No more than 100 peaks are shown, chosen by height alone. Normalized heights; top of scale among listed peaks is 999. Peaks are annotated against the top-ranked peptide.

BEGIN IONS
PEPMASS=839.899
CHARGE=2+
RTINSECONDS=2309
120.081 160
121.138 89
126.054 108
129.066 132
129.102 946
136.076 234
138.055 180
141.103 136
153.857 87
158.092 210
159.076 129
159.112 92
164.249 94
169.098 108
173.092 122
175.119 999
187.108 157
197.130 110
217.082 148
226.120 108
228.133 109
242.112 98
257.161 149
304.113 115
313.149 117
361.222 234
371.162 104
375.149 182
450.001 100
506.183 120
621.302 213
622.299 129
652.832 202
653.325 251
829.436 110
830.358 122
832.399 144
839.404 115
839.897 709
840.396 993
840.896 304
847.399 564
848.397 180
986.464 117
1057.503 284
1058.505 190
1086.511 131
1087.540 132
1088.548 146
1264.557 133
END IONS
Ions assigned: y1 +R at 175.119, y3 +SV at 361.222, y5 +ME at 621.302, y7 +PE at 847.399, y11²⁺ at 652.832, b2 +AS at 159.076, b4 +TD at 375.149, b8 at 832.399, y1-NH3 at 158.092, y2-NH3 at 257.161, y8-NH3 at 986.464, y9-NH3 at 1057.503, b3-H2O at 242.112, precursor²⁺ at 839.897, SV-CO internal at 159.112, SV-H2O internal at 169.098, SV internal at 187.108, TD internal at 217.082, STD internal at 304.113, precursor²⁺ 13C at 840.396, precursor²⁺ 13C2 at 840.896, y7 13C at 848.397, y9-NH3 13C at 1058.505
Best hit: ASTDMVARPEMESVR
ID confidence: very high
Competing matches: none
Modified residues: none; Chemical formula: C67H115N21O25S2; Monoisotopic mass: 1677.7814 Da; Matched intensity: 60%; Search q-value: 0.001; Observed mass: 1677.783 Da

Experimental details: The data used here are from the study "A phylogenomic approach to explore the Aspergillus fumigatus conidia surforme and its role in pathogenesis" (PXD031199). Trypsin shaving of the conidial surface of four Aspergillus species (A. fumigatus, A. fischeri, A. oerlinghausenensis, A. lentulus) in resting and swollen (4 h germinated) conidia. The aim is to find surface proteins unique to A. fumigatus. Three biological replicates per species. The sample: material: conidial surface peptides (trypsin shaving); medium: potato dextrose agar. Proteolysis: trypsin. Acquired on Q Exactive HF.